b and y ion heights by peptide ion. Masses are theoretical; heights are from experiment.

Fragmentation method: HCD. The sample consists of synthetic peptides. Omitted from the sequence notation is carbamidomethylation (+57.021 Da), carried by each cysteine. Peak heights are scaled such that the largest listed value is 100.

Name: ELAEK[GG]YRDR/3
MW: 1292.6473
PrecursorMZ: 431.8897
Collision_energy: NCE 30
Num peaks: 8
175.119 9 y_1
243.134 2 b_2
290.146 1 y_2
305.159 6 y_4^2
426.228 17 y_5^2
490.749 28 y_6^2
526.268 100 y_7^2
582.810 8 y_8^2

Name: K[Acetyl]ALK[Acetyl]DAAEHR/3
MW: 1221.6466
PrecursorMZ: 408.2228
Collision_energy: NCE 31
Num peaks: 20
156.593 13 y_2^2
175.119 54 y_1
242.150 51 b_2
256.632 17 y_4^2
263.173 10 b_4^2
292.151 13 y_5^2
312.178 100 y_2
320.687 19 b_5^2
355.234 53 b_3
434.717 36 y_7^2
441.220 69 y_3
491.259 21 y_8^2
512.258 82 y_4
525.340 19 b_4
526.778 13 y_9^2
583.295 60 y_5
640.366 44 b_5
698.322 99 y_6
711.404 6 b_6
868.427 37 y_7

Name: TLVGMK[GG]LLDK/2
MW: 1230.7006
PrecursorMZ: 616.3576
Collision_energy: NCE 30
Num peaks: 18
147.113 13 y_1
215.139 90 b_2
262.140 11 y_2
314.207 9 b_3
371.229 4 b_4
375.224 7 y_3
459.758 5 y_7^2
488.308 9 y_4
509.292 53 y_8^2
565.834 6 y_9^2
730.446 14 y_5
744.407 2 b_6
857.491 2 b_7
861.486 12 y_6
918.508 100 y_7
970.575 2 b_8
1017.576 85 y_8
1130.660 1 y_9

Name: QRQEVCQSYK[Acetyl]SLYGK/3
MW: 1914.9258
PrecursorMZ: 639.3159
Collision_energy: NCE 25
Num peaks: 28
147.113 9 y_1
204.134 34 y_2
321.172 10 b_5^2
367.198 47 y_3
369.213 5 y_6^2
401.187 33 b_6^2
450.745 21 y_7^2
465.217 22 b_7^2
480.282 9 y_4
494.261 27 y_8^2
508.733 30 b_8^2
542.268 42 b_4
558.290 10 y_9^2
567.314 47 y_5
638.306 35 y_10^2
641.337 88 b_5
675.317 9 b_10^2
718.833 20 b_11^2
737.419 85 y_6
801.367 32 b_6
816.390 46 y_13^2
900.483 69 y_7
929.426 9 b_7
987.515 100 y_8
1016.458 21 b_8
1115.573 35 y_9
1179.521 9 b_9
1275.604 11 y_10

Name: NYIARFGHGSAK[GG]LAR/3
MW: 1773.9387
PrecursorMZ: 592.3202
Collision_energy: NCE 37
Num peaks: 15
175.119 44 y_1
246.156 9 y_2
278.114 16 b_2
359.240 8 y_3
477.267 8 y_8^2
601.378 6 y_4
618.336 6 b_5
672.415 13 y_5
692.881 48 y_12^2
749.423 100 y_13^2
759.447 19 y_6
816.469 57 y_7
822.426 12 b_7
830.955 15 y_14^2
1157.617 8 y_10

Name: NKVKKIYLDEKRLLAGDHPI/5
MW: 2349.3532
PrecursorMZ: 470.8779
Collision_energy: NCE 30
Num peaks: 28
132.102 5 y_1
229.155 100 y_2
243.145 7 b_2
299.705 2 b_5^2
342.214 8 b_3
366.214 1 y_3
411.240 11 b_10^3
416.907 16 y_11^3
437.779 2 b_7^2
492.944 1 y_13^3
494.321 2 b_8^2
496.288 3 y_9^2
538.262 10 y_5
547.298 5 y_14^3
551.835 13 b_9^2
560.335 11 y_10^2
581.361 2 b_14^3
584.993 3 y_15^3
609.299 7 y_6
616.356 2 b_10^2
624.857 3 y_11^2
627.691 6 y_16^3
662.390 13 b_17^3
670.390 3 y_17^3
682.370 6 y_12^2
738.912 4 y_13^2
758.454 2 b_12^2
820.444 3 y_14^2

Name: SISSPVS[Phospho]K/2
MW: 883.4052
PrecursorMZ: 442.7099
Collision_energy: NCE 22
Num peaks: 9
147.113 2 y_1
201.123 41 b_2
288.155 5 b_3
314.111 2 y_2
342.652 1 y_6^2
399.194 2 y_7^2
510.232 9 y_4
597.264 8 y_5
684.296 100 y_6

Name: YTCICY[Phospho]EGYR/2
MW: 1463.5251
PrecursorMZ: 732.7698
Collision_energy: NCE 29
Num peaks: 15
175.119 7 y_1
265.118 11 b_2
395.204 10 y_3
425.149 18 b_3
464.157 5 y_6^2
520.699 2 y_7^2
524.246 9 y_4
538.233 2 b_4
600.714 32 y_8^2
651.238 9 y_9^2
767.276 23 y_5
927.307 100 y_6
1040.391 54 y_7
1200.421 38 y_8
1301.469 7 y_9

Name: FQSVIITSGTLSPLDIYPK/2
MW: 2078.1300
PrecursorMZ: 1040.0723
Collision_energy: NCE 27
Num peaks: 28
147.113 2 y_1
244.166 31 y_2
276.134 36 b_2
363.166 19 b_3
407.229 28 y_3
462.235 18 b_4
520.313 12 y_4
575.319 27 b_5
635.340 6 y_5
688.403 12 b_6
789.451 6 b_7
845.477 36 y_7
876.483 3 b_8
932.509 51 y_8
933.504 17 b_9
1034.552 5 b_10
1045.593 18 y_9
1146.641 15 y_10
1147.636 9 b_11
1203.662 49 y_11
1234.668 3 b_12
1290.694 57 y_12
1391.742 100 y_13
1504.826 74 y_14
1617.910 44 y_15
1672.916 2 b_16
1716.978 5 y_16
1804.010 8 y_17

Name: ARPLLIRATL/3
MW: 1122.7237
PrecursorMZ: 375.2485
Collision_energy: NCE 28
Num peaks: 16
132.102 18 y_1
228.146 13 b_2
233.150 3 y_2
276.187 5 b_5^2
325.198 4 b_3
343.732 1 y_6^2
410.779 21 b_7^2
438.282 100 b_4
446.298 11 b_8^2
460.288 43 y_4
496.822 47 b_9^2
526.851 1 y_9^2
551.366 31 b_5
573.372 88 y_5
664.450 1 b_6
686.456 13 y_6

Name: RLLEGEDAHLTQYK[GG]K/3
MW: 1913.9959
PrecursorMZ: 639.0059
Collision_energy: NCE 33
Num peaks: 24
147.113 21 y_1
383.277 4 b_3
389.251 20 y_2
511.257 74 b_9^2
512.319 8 b_4
516.285 15 y_7^2
551.804 17 y_8^2
552.314 23 y_3
567.799 13 b_10^2
609.317 13 y_9^2
618.323 20 b_11^2
673.839 8 y_10^2
680.373 10 y_4
682.352 19 b_12^2
698.383 8 b_6
702.349 4 y_11^2
763.884 17 b_13^2
781.420 54 y_5
813.410 91 b_7
884.447 100 b_8
894.504 36 y_6
1021.506 13 b_9
1031.563 5 y_7
1134.590 5 b_10

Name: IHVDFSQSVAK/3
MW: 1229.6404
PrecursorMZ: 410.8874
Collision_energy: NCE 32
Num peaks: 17
147.113 67 y_1
159.113 27 y_3^2
202.629 3 y_4^2
218.150 100 y_2
233.126 4 b_4^2
251.150 98 b_2
310.174 2 y_6^2
317.218 22 y_3
350.177 3 b_6^2
350.219 36 b_3
404.250 79 y_4
465.246 85 b_4
507.256 3 b_9^2
532.309 19 y_5
612.314 41 b_5
619.341 11 y_6
699.346 7 b_6